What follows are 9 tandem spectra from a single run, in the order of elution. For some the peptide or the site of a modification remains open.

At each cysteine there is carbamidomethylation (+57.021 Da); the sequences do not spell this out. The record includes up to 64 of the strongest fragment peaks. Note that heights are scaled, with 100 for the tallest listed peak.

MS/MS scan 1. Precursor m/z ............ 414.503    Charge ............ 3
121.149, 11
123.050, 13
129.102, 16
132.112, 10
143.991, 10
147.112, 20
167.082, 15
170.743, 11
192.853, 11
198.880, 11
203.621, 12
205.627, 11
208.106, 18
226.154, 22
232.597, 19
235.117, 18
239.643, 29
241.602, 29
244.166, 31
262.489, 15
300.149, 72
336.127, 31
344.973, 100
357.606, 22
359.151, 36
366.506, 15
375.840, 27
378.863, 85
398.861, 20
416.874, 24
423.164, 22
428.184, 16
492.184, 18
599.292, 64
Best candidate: (-17.03)-QSHSSSS(+79.97)PHPK
Est. probability: 55%
Close rivals: (-17.03)-QSHSS(+79.97)SSPHPK (25%); (-17.03)-QSHSSS(+79.97)SPHPK (10%)
Source protein: Serine/arginine repetitive matrix protein 2 (SRRM2, Q9UQ35) | Protein positions: 833-843
Peak assignments (first sequence): 129.102 (y1-H2O), 147.112 (y1), 226.154 (y2-H2O), 239.643 (y4++), 244.166 (y2), 336.127 (b3), 423.164 (b4), 492.184 (b5-H2O)

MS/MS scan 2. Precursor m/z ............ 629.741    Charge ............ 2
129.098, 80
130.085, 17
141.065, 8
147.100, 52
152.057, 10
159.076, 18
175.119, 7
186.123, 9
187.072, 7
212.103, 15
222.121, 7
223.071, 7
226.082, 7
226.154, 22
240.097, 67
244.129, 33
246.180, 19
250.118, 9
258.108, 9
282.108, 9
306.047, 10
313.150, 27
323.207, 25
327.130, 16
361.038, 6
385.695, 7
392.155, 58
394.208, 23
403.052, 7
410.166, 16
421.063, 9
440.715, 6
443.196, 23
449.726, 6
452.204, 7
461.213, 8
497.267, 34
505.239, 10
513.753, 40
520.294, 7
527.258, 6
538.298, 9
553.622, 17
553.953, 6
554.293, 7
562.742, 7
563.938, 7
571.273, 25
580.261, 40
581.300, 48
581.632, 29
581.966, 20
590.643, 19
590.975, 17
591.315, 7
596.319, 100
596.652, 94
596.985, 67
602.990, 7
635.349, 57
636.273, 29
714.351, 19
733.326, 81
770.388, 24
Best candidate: EQS(+79.97)TPPKS(+79.97)PQ
Est. probability: 70%
Close rivals: EQST(+79.97)PPKS(+79.97)PQ (30%)
Source protein: La-related protein 4B (LARP4B, Q92615) | Protein positions: 729-738
Peak assignments (first sequence): 240.097 (b2-H2O), 244.129 (y2), 258.108 (b2), 313.150 (y3-H3PO4), 323.207 (int(PPK)), 327.130 (b3-H3PO4), 452.204 (y8-H3PO4++), 538.298 (y5-H3PO4), 635.349 (y6-H3PO4), 636.273 (y5), 733.326 (y6)

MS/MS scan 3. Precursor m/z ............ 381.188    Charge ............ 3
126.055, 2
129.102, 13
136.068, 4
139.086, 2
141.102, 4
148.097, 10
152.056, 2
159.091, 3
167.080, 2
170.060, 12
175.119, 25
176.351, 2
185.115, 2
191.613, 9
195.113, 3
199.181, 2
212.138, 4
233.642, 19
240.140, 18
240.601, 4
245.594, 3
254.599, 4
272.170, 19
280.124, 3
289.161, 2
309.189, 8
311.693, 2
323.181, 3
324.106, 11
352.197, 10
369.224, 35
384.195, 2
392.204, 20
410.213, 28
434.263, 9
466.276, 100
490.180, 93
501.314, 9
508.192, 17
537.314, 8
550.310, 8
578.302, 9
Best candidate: RS(+79.97)PSPAPPPR
Est. probability: 98%
Close rivals: nothing close
Share of listed intensity explained: 71% | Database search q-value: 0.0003 | Source protein: Serine/arginine repetitive matrix protein 1 (SRRM1, Q8IYB3) | Protein positions: 559-568 | Stretches of unproven order: R1-S2, P3-S4
Peak assignments: 175.119 (y1), 185.115 (y3++), 195.113 (int(PP)), 233.642 (y4++), 245.594 (b4-H2O++), 254.599 (b4++), 272.170 (y2), 323.181 (b3-H3PO4), 324.106 (b2), 352.197 (y3-NH3), 369.224 (y3), 410.213 (b4-H3PO4), 466.276 (y4), 490.180 (b4-H2O), 508.192 (b4), 537.314 (y5), 578.302 (b6-H3PO4)

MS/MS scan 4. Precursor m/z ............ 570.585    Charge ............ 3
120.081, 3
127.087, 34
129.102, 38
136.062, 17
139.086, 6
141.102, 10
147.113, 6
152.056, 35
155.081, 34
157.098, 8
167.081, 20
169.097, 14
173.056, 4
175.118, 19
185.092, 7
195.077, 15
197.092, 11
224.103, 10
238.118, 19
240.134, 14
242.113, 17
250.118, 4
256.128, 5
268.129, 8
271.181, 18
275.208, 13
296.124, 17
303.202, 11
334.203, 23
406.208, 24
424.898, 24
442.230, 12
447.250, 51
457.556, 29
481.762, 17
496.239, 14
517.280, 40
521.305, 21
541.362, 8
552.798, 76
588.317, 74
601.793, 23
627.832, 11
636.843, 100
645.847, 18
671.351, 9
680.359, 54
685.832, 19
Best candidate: GPSPAAAS(+79.97)PEGS(+79.97)PLRR
Est. probability: 85%
Close rivals: GPS(+79.97)PAAASPEGS(+79.97)PLRR (5%)
Share of listed intensity explained: 29% | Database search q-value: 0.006 | Source protein: GEM-interacting protein (GMIP, Q9P107) | Protein positions: 912-927 | Stretches of unproven order: G1-P2, P4-S8, P9-S12, P13-R15
Peak assignments (first sequence): 127.087 (a2), 155.081 (b2), 175.118 (y1), 224.103 (b3-H2O), 238.118 (int(SPA-H2O)), 240.134 (int(PAA)), 242.113 (b3), 256.128 (int(SPA)), 271.181 (y4++), 334.203 (y6-H3PO4++), 447.250 (y8-H3PO4++), 496.239 (y8++), 541.362 (y4), 601.793 (y11-H3PO4++), 685.832 (y13-H3PO4++)

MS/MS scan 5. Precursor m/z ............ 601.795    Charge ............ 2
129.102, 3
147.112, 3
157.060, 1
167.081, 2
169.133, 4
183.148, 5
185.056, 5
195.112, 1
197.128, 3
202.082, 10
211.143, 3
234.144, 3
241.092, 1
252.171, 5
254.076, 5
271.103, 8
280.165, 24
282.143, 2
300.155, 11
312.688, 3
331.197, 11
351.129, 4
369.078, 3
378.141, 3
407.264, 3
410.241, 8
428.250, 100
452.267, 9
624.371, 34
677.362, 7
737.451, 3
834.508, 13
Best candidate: SNS(+79.97)PLPVPPSK
Est. probability: 99%
Close rivals: nothing close
Share of listed intensity explained: 82% | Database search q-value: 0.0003 | Source protein: Serine/arginine-rich splicing factor 6 (SRSF6, Q13247) | Protein positions: 301-311 | Stretches of unproven order: S1-N2, P6-V7
Peak assignments: 129.102 (y1-H2O), 147.112 (y1), 169.133 (int(PV-CO)), 183.148 (int(PL-CO)), 185.056 (b2-NH3), 195.112 (int(PP)), 197.128 (int(PV)), 202.082 (b2), 211.143 (int(PL)), 234.144 (y2), 271.103 (b3-H3PO4), 282.143 (int(PPS)), 312.688 (y6++), 331.197 (y3), 369.078 (b3), 378.141 (int(S(+79.97)PL)), 407.264 (int(PLPV)), 410.241 (y4-H2O), 428.250 (y4), 452.267 (y9-H3PO4++), 624.371 (y6), 677.362 (b7-H3PO4), 737.451 (y7), 834.508 (y8)

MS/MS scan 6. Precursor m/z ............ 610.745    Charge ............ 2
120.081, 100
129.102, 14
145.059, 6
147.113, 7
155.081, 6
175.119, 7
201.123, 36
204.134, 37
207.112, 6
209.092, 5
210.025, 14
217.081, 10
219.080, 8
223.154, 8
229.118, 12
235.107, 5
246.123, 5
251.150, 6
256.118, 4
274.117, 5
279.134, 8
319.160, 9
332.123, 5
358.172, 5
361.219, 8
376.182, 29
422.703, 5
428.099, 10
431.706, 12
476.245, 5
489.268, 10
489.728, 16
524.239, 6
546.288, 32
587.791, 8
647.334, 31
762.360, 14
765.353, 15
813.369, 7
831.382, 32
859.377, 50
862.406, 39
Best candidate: GSFS(+79.97)DTGLGDGK
Est. probability: 99%
Close rivals: nothing close
Share of listed intensity explained: 56% | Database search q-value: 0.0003 | Source protein: Thyroid hormone receptor-associated protein 3 (THRAP3, Q9Y2W1) | Protein positions: 376-387 | Stretches of unproven order: G1-S2, F3-S4
Peak assignments: 120.081 (F immonium), 129.102 (y1-H2O), 145.059 (b2), 147.113 (y1), 204.134 (y2), 207.112 (int(SF-CO)), 217.081 (int(DT)), 235.107 (int(SF)), 274.117 (b3-H2O), 319.160 (y3), 358.172 (y4-H2O), 376.182 (y4), 489.268 (y5), 489.728 (y10-H3PO4++), 546.288 (y6), 647.334 (y7), 762.360 (y8), 831.382 (y9-H3PO4)

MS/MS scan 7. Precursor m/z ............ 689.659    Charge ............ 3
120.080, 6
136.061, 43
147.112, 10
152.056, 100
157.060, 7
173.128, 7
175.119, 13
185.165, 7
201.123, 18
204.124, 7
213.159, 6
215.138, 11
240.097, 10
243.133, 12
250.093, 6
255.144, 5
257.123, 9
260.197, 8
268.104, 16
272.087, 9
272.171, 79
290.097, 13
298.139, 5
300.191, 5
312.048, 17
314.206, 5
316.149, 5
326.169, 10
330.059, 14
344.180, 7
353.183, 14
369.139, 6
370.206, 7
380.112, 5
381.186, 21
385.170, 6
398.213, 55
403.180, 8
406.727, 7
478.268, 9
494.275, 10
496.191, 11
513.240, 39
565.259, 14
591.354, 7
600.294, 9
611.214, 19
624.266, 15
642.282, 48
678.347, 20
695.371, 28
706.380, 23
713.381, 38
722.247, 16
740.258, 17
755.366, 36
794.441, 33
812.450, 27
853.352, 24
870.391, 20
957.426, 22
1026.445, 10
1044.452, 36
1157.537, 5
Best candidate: QQLETLVLSSDLEDGS(+79.97)PR
Est. probability: 99%
Close rivals: nothing close
Share of listed intensity explained: 66% | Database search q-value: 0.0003 | Source protein: Caspase recruitment domain-containing protein 9 (CARD9, Q9H257) | Protein positions: 416-433 | Stretches of unproven order: E4-T5, L8-D11, G15-S16
Peak assignments: 173.128 (int(LS-CO)), 175.119 (y1), 185.165 (int(LV-CO)), 201.123 (int(LS)), 213.159 (int(LV)), 215.138 (int(TL)), 240.097 (b2-NH3), 243.133 (int(LE)), 255.144 (y2-NH3), 257.123 (b2), 272.087 (int(SSD-H2O)), 272.171 (y2), 290.097 (int(SSD)), 298.139 (int(SDL-H2O)), 300.191 (int(VLS)), 314.206 (int(TLV)), 316.149 (int(SDL)), 326.169 (int(LET-H2O)), 344.180 (int(LET)), 353.183 (b3-NH3), 370.206 (b3), 398.213 (y4-H3PO4), 403.180 (int(LSSD)), 496.191 (y4), 513.240 (y5-H3PO4), 600.294 (b5), 611.214 (y5), 642.282 (y6-H3PO4), 695.371 (b6-H2O), 713.381 (b6), 722.247 (y6-H2O), 740.258 (y6), 755.366 (y7-H3PO4), 794.441 (b7-H2O), 812.450 (b7), 853.352 (y7), 870.391 (y8-H3PO4), 957.426 (y9-H3PO4), 1044.452 (y10-H3PO4), 1157.537 (y11-H3PO4)

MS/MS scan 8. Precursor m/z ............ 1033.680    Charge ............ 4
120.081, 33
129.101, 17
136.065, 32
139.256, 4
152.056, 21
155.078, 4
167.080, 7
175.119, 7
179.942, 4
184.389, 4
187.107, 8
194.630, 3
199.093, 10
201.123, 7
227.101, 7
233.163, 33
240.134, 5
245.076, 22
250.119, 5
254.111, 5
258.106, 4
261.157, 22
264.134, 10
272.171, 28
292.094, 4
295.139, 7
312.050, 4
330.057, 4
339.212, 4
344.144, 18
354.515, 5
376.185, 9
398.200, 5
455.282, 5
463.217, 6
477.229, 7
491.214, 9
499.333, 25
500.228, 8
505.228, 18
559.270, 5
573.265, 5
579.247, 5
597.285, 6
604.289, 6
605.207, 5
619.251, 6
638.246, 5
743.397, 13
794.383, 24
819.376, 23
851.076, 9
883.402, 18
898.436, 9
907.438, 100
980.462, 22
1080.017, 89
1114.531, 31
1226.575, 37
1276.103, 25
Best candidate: IFDEVM(+15.99)GCFSDS(+79.97)PPQS(+79.97)PTFPEAGHTSLYDEDKVPR
Est. probability: 70%
Close rivals: IFDEVM(+15.99)GCFS(+79.97)DSPPQS(+79.97)PTFPEAGHTSLYDEDKVPR (15%)
Source protein: Acetyl-CoA carboxylase 1 (ACACA, Q13085) | Protein positions: 1248-1282
Peak assignments (first sequence): 120.081 (F immonium), 175.119 (y1), 201.123 (int(SL)), 227.101 (int(PE)), 233.163 (a2), 245.076 (int(DE)), 258.106 (int(EAG)), 261.157 (b2), 272.171 (y2), 344.144 (int(DEV)), 376.185 (b3), 477.229 (a4), 491.214 (int(FDEV)), 499.333 (y4), 505.228 (b4), 559.270 (y9-NH3++), 604.289 (b5), 743.397 (y6), 794.383 (y14++), 883.402 (y23+++), 898.436 (y16-H2O++), 907.438 (y16++), 1080.017 (y19++), 1114.531 (y20-H3PO4++)

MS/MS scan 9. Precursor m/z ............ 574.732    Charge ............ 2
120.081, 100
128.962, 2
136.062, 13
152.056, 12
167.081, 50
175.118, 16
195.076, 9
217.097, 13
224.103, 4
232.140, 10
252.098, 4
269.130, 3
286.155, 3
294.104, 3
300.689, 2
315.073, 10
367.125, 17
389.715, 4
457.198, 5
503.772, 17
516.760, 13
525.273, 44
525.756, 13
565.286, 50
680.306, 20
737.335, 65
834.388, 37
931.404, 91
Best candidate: FS(+79.97)PGDFWGR
Est. probability: 99%
Close rivals: nothing close
Share of listed intensity explained: 51% | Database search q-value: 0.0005 | Source protein: Ribosomal protein S6 kinase beta-1 (RPS6KB1, P23443) | Protein positions: 451-459 | Stretches of unproven order: F1-S2, F6-W7
Peak assignments: 120.081 (F immonium), 175.118 (y1), 217.097 (b2-H3PO4), 232.140 (y2), 315.073 (b2), 565.286 (y4), 680.306 (y5), 737.335 (y6), 834.388 (y7)

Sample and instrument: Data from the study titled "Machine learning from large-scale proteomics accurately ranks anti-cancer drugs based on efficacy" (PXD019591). The sample derives from Homo sapiens. Proteomic and phosphoproteomic profiling of a panel of AML, esophageal and hepatocellular carcinoma cell lines, each grown in three independent cultures, to train a machine learning model that ranks anti-cancer drugs by efficacy. Runs are basal profiles without drug treatment. Sample conditions: material: cancer cell line. Enzyme: trypsin. Run on Q Exactive Plus.